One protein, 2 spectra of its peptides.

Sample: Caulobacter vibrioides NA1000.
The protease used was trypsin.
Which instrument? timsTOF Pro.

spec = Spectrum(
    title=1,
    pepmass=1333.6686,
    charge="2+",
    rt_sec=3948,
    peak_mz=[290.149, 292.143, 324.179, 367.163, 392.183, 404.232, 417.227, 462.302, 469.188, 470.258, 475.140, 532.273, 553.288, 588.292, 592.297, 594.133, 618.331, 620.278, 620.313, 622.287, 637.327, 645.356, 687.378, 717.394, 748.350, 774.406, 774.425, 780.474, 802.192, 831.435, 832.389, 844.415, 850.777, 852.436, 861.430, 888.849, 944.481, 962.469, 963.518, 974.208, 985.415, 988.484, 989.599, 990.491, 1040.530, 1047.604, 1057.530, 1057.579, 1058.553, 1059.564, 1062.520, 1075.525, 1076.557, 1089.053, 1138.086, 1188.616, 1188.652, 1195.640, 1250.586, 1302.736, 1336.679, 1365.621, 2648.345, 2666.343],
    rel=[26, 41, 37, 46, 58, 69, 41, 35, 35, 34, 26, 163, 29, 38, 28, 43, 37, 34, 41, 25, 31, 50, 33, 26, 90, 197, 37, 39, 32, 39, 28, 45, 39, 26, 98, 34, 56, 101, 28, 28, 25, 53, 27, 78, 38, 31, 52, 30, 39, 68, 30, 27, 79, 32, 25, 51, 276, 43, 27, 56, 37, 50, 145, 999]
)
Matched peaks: y2+ 290.149, b3+ 392.183, internal LVEQ 470.258, y4+ 532.273, y5+ 645.356, b6+ 748.350, y6+ 774.406, b7-NH3+ 844.415, b7+ 861.430, b8-H2O+ 944.481, b8+ 962.469, y8+ 988.484, b9-NH3+ 1058.553, y19++ 1138.086, b10+ 1188.652, y10+ 1250.586, y11+ 1365.621, precursor+ 2666.343
Candidates:
1) DYLVEQLTLLLDDFDVEIEIDR, near certain

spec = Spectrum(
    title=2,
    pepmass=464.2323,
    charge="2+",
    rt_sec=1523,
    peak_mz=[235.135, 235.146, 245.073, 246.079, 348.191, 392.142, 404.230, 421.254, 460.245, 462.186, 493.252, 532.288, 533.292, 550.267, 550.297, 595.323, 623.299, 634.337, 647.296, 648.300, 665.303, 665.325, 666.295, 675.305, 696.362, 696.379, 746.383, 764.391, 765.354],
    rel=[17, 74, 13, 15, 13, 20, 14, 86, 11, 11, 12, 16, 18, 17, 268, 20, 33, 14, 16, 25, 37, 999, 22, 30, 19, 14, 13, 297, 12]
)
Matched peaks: a2+ 235.146, y3-NH3+ 404.230, y3+ 421.254, y4-H2O+ 532.288, y4+ 550.297, y5-NH3+ 648.300, y5+ 665.325, y6-H2O+ 746.383, y6+ 764.391
Candidates:
1) YVDEFVR, near certain

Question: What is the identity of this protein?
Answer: AMP nucleosidase (amn, A0A0H3C461).

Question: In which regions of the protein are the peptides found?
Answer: DYLVEQLTLLLDDFDVEIEIDR (92-113), YVDEFVR (209-215).

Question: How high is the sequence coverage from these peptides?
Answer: 6% of the sequence (29 out of 484 residues).